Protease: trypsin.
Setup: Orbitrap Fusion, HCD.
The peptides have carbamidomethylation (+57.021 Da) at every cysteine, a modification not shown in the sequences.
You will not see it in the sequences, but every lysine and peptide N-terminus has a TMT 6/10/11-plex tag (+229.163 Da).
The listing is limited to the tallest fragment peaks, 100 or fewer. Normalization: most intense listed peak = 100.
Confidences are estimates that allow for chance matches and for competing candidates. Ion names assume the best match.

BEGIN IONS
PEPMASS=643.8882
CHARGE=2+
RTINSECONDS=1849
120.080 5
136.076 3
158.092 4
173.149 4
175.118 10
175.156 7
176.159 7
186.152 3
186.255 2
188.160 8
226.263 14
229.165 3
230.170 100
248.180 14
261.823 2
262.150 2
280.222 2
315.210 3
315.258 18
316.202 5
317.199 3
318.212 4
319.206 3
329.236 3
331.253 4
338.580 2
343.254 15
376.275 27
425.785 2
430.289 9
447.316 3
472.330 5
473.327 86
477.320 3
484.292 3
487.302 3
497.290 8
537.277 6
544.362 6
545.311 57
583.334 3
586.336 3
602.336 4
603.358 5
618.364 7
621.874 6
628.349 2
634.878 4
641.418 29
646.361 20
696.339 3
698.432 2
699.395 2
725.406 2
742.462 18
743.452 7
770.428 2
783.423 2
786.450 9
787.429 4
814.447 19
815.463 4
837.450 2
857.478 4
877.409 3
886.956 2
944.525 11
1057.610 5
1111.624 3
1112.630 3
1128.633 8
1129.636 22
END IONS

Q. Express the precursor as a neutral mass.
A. By the relation M = (m/z − 1.00728) × 2, M is 1285.762 Da.

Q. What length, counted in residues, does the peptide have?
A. Number of residues: 8.

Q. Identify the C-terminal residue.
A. Lysine, K.

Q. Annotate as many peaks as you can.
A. y_1 = 376.28 | y_2 = 473.33 | y_3 = 544.36 | y_4 = 641.42 | y_5 = 742.46 | y_7 = 944.53 | b_1 = 343.25 | b_2 = 430.29 | b_3 = 545.31 | b_4 = 646.36 | b_6 = 814.45 | b_4-H2O = 628.35 | b_5-H2O = 725.41 | a_1 = 315.26 | a_4 = 618.36 | a_6 = 786.45 | prec-H2O^2+ = 634.88 | tag ion = 230.17

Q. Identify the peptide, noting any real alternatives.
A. LSDTPAPK [0.99]